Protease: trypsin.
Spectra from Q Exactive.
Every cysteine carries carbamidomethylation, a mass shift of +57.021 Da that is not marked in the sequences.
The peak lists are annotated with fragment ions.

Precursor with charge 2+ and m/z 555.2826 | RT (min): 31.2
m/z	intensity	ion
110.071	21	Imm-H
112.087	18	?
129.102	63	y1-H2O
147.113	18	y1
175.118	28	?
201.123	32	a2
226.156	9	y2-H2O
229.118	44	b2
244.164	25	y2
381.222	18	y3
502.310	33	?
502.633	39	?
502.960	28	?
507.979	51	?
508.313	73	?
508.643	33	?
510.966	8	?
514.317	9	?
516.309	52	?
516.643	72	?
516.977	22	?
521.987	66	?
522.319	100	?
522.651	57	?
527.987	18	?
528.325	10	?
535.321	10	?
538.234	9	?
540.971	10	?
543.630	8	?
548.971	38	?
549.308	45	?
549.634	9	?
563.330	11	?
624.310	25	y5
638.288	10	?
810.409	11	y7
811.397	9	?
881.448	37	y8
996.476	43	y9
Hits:
1. IDASVNEHPK, secure
Mods: none | Elemental formula: C47H76N14O17 | Calculated mass: 1108.5513 Da | Error: -0.6 ppm | Share of listed intensity explained: 28% | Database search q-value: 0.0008